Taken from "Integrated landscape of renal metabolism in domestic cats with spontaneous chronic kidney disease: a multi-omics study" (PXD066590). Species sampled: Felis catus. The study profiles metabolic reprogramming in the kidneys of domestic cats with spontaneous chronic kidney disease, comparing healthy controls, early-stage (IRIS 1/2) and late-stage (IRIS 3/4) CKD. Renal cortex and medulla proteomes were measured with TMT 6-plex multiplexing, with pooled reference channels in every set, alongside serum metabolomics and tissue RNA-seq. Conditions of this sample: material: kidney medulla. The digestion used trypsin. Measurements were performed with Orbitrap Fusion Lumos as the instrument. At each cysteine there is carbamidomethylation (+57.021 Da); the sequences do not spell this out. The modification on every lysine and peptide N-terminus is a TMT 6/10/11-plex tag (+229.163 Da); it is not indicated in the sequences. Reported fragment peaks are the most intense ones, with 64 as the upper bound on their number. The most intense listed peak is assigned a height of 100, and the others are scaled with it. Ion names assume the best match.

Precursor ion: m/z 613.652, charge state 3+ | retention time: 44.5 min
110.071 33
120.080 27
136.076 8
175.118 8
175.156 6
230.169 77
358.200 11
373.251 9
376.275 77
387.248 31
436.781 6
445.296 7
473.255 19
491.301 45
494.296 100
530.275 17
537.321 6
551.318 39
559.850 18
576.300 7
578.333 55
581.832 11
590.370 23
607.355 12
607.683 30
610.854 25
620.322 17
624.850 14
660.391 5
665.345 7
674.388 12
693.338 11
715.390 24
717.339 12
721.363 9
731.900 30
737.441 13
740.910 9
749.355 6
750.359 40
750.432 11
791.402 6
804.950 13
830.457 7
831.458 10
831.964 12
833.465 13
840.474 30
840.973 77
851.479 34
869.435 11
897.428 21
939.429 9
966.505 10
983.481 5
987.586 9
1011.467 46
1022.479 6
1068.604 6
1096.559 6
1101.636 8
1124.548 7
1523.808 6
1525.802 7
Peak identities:
cleaved tag	230.169
y(1)	376.275
y(3)	578.333
b(8)	1011.467
y(2)	491.301
b(6)	750.359
H immonium	110.071
F immonium	120.080
y(4)	715.390
b(7)	897.428
b(3)	473.255
b(4)	530.275
b(5)	693.338
a(7)	869.435
y(4) 2+	358.200
Y immonium	136.076
a(5)	665.345
b(9)	1124.548
a(9)	1096.559
a(8)	983.481
Proposed sequence: GAN(deam)GYGFNLHSDK
Estimated confidence: 0.95
Intensity explained: 43% | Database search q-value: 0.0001 | Species: Felis catus | Neutral mass: 1837.934 Da